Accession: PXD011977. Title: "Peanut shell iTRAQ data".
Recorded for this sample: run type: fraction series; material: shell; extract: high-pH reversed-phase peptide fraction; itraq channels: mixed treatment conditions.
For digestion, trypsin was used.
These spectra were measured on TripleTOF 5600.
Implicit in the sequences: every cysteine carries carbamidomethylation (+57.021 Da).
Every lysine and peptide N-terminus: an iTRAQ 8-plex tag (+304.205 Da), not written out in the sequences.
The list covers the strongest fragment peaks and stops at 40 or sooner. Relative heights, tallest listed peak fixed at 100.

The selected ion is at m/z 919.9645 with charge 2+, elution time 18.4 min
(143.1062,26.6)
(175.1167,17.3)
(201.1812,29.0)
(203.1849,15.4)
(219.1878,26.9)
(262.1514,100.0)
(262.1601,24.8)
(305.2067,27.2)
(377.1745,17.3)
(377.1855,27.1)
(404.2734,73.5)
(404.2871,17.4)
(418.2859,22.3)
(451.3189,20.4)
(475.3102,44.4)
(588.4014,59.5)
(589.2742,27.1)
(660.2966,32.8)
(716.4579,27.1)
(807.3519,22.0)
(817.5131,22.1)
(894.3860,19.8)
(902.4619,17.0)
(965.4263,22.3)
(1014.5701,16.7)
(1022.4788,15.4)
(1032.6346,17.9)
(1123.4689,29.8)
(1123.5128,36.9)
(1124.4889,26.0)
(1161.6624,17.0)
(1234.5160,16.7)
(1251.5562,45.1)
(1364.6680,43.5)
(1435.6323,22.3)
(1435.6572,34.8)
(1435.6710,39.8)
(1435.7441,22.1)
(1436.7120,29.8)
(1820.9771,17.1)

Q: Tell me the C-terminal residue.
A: It is arginine (R).

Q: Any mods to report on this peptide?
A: No, none.

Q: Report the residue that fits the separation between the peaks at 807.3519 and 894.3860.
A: The residue mass of serine (S) is 87.0320, which matches the gap of 87.0341.

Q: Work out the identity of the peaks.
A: y2 (262.1514); b3 (588.4014); y12 (1251.5562); b2 (475.3102); y13 (1364.6680); y14 (1435.6710); y11 (1123.5128); y6 (660.2966); intact tag (305.2067); ASFA internal (377.1855); y5 (589.2742); b4 (716.4579); y9 (965.4263); b5 (817.5131); y7 (807.3519); y8 (894.3860); b8 (1032.6346); b1 (404.2871); y1 (175.1167); y3 (377.1745); b9-H2O (1161.6624); b8-H2O (1014.5701); y12-NH3 (1234.5160); y10 (1022.4788)

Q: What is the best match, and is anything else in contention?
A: VALQTGASFAPDDSR (confident)

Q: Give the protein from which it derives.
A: Protein SGT1 homolog (Ahy_A05g024661, A0A445D6C3), residues 91 to 105 (not unique: other genes encoding it, 2).

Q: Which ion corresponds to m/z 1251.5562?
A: mz=1251.5562; ion=y12; description=the last 12 residues (QTGASFAPDDSR), charge 1+